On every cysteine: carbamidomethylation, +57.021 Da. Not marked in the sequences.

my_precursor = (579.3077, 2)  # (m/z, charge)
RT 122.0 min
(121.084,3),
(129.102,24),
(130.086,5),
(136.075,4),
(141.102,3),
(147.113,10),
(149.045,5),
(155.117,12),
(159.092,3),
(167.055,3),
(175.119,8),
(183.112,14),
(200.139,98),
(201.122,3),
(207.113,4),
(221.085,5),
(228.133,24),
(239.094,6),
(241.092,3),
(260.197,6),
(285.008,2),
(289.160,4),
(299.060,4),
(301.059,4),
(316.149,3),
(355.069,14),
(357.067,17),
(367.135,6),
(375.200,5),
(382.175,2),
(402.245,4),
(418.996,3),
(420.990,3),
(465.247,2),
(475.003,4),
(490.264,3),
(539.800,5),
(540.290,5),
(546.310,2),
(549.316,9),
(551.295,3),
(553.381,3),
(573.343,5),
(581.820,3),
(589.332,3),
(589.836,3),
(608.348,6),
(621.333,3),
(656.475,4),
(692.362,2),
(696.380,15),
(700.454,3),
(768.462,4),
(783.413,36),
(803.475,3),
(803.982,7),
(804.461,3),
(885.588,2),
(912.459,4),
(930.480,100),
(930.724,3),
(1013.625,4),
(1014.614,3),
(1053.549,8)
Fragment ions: y1+ (175.119), y2+ (289.160), y3+ (402.245), y4+ (549.316), y5+ (696.380), y6+ (783.413), y7+ (930.480), b2+ (228.133), b3+ (375.200), a2+ (200.139), internal-FSF (382.175)
Peptide call: NIFSFFLNR
Probability: 99%
Other candidates: none close
Bonds covered: 7 of 8
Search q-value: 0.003
Source protein: Cathepsin D (Ctsd, G3I4W7)
Precursor neutral mass: 1156.601 Da
Residues the ladder does not order: N1-I2

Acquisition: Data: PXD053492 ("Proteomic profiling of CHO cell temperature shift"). The sample material stems from Cricetulus griseus. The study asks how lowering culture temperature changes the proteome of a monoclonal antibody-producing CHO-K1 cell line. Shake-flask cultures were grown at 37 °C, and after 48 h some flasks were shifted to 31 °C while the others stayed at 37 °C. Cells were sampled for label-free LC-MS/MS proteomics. Recorded for this sample: strain: CHO-K1 (monoclonal antibody producing); material: cells; medium: SFM-II; treatment: temperature shift to 31 °C. The protease here was trypsin. Peptides were fragmented with HCD and the spectra were recorded on Orbitrap Eclipse.